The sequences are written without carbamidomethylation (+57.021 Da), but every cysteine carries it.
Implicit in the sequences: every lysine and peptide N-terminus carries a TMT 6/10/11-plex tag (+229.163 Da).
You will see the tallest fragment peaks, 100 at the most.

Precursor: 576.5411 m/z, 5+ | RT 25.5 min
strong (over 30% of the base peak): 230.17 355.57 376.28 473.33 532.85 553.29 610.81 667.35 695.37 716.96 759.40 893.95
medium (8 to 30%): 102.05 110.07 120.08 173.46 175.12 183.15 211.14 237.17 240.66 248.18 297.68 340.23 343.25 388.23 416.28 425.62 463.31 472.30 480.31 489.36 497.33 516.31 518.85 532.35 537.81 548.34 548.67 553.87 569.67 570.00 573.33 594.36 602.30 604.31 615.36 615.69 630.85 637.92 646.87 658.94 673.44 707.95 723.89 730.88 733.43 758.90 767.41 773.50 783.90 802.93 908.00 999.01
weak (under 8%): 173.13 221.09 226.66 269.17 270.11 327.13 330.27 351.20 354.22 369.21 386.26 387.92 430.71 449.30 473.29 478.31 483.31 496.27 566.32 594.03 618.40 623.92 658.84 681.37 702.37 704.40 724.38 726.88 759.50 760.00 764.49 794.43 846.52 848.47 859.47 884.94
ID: LHGGLKPLASLLN[+0.9840]NTDNKER
Match confidence: moderate
Close rivals: LHGGLKPLASLLNN[+0.9840]TDNKER [very low]
Too few site-determining ions to place the modification firmly.
Source protein: Outer dynein arm-docking complex subunit 2 (ODAD2, Q5T2S8); Protein's organism: Homo sapiens; Precursor neutral mass: 2877.669 Da
Annotation, taking the likeliest candidate: 102.05 is E immonium; 110.07 is H immonium; 175.12 is y_1; 183.15 is int PL-CO; 211.14 is int PL; 230.17 is intact tag; 240.66 is b_2^2; 269.17 is b_3^2; 297.68 is b_4^2; 343.25 is b_1; 354.22 is b_5^2; 355.57 is b_6^3; 369.21 is int PLAS; 387.92 is b_7^3; 388.23 is y_4^2; 425.62 is b_8^3; 449.30 is b_9^3; 478.31 is b_10^3; 480.31 is b_2; 496.27 is y_6^2; 532.85 is b_6^2; 553.29 is y_7^2; 594.36 is b_4; 602.30 is y_8-NH3^2; 610.81 is y_8^2; 637.92 is b_8^2; 658.84 is y_9-NH3^2; 667.35 is y_9^2; 673.44 is b_9^2; 707.95 is b_10-H2O^2; 716.96 is b_10^2; 723.89 is y_10^2; 764.49 is b_11-H2O^2; 767.41 is y_11^2; 773.50 is b_11^2; 802.93 is y_12^2; 859.47 is y_13^2; 908.00 is y_14^2

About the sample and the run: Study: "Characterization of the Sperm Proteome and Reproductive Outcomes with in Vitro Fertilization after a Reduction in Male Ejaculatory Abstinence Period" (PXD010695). The biological material was derived from Homo sapiens. Protease used: trypsin. Run on Orbitrap Fusion, fragmented with HCD.